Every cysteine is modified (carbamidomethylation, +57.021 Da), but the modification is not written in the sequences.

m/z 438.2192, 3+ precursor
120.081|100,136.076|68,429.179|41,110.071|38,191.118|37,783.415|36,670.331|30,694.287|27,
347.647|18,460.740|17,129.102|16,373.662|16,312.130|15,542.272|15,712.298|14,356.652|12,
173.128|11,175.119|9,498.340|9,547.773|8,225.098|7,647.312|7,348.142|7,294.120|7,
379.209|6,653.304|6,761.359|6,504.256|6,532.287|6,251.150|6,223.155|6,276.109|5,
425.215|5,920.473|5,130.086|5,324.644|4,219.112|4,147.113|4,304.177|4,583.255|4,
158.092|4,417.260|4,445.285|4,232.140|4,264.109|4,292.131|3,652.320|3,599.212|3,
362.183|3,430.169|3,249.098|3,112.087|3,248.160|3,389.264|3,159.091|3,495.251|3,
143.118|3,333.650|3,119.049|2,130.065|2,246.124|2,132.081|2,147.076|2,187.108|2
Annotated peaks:
175.119  y1
232.140  y2
379.209  y3
542.272  y4
670.331  y5
783.415  y6
920.473  y7
460.740  y7 2+
504.256  y8 2+
547.773  y9 2+
219.112  b2
158.092  y1-NH3
362.183  y3-NH3
653.304  y5-NH3
495.251  y8-H2O 2+
191.118  a2
223.155  internal HL-CO
225.098  internal SH
251.150  internal HL
292.131  internal QY
294.120  internal SSH-H2O
312.130  internal SSH
425.215  internal SSHL
110.071  imm H
112.087  imm R-NH3
120.081  imm F
136.076  imm Y
Hits:
  AFSSHLQYFGR (0.99)
Modified residues: none | Calculated mass: 1311.6360 Da | Backbone bonds with an ion: 9 of 10 | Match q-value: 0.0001 | Taxon: Bos taurus | Observed mass: 1311.636 Da

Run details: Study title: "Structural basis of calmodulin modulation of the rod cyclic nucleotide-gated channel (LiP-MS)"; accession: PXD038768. Species: Bos taurus. Recorded for this sample: material: rod outer segment membranes. Proteins were cut into peptides with trypsin. The instrument was Orbitrap Exploris 480, and the fragmentation method was HCD.